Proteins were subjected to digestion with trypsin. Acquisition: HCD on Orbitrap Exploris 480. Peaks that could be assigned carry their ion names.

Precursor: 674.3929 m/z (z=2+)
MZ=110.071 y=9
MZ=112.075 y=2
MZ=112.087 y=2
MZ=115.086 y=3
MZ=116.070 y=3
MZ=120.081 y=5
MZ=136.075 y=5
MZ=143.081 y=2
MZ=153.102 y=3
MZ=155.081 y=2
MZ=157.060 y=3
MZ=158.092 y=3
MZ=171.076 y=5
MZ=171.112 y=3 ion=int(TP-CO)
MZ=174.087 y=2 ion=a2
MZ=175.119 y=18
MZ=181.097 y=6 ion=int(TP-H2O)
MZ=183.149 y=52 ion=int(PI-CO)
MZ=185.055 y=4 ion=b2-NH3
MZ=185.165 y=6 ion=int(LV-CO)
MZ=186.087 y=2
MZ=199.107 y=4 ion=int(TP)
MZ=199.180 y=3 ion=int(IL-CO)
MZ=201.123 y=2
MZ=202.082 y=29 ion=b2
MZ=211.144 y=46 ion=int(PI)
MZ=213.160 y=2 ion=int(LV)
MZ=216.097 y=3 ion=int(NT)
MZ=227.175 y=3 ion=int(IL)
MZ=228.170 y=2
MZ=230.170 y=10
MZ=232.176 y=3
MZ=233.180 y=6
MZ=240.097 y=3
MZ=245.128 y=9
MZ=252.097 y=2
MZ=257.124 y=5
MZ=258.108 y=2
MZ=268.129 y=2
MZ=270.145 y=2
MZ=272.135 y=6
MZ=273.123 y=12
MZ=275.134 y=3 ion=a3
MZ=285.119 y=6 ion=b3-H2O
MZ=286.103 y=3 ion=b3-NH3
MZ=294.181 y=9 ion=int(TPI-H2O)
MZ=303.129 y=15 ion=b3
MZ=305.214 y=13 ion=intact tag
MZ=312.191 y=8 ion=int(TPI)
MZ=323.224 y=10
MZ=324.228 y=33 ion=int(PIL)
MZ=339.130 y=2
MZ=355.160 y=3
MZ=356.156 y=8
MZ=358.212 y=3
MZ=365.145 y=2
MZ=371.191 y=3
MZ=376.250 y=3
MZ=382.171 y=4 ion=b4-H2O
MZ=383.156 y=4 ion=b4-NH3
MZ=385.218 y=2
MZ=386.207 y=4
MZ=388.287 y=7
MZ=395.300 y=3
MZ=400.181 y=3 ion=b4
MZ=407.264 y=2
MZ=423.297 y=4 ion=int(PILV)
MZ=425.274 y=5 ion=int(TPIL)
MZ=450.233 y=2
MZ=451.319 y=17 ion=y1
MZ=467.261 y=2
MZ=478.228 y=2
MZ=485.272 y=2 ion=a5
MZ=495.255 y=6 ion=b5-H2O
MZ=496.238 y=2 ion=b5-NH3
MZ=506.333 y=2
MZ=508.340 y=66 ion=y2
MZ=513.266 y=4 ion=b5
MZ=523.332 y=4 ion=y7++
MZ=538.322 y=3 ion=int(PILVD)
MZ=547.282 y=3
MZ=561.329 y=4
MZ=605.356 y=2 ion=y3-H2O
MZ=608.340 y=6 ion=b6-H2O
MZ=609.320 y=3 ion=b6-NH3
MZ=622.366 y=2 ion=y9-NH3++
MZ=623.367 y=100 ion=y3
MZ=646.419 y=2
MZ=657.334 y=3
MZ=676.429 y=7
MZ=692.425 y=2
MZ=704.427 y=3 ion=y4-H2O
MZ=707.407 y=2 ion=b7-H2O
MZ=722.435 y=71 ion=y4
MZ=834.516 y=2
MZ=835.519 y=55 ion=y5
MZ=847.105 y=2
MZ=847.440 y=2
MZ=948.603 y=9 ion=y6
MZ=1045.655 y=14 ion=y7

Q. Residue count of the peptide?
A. 10 residues long.

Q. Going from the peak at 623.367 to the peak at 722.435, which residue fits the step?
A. It works out to 99.068, which fits valine (V) (residue mass 99.068).

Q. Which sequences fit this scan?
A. SNTPILVDGK(+304.21) (99%)

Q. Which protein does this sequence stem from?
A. Glucose-6-phosphate isomerase (GPI, P06744), residues 107 to 116.